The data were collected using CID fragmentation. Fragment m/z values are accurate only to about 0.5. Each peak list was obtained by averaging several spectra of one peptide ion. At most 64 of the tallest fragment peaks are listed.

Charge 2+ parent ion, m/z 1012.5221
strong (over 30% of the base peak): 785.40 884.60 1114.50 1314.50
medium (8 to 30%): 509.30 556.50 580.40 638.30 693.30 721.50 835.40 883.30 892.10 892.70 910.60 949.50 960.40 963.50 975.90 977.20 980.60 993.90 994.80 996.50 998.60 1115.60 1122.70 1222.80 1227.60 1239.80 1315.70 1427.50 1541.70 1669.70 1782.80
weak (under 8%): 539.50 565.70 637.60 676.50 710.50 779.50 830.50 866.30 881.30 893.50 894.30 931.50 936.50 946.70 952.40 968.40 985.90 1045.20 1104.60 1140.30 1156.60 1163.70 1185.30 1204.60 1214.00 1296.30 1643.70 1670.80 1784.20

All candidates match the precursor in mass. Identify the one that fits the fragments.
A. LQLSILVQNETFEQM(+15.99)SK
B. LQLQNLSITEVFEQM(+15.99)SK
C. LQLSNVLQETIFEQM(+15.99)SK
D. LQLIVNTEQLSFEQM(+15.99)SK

Candidate B. Matches among the b and y ions: 10 for A, 18 for B, 10 for C and 10 for D.

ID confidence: 0.99
Fragment assignments: 509.30 y4, 580.40 b5-NH3, 638.30 y5, 693.30 b6-NH3, 710.50 b6, 779.50 b7-H2O, 785.40 y6, 835.40 y14^2+, 866.30 y7-H2O, 884.60 y7, 892.10 y15^2+, 910.60 b8, 996.50 y8-NH3, 1114.50 y9, 1115.60 y9 isotope, 1122.70 b10-H2O, 1222.80 b11-NH3, 1227.60 y10, 1239.80 b11, 1314.50 y11, 1315.70 y11 isotope, 1427.50 y12, 1541.70 y13, 1643.70 b14, 1669.70 y14, 1670.80 y14 isotope, 1782.80 y15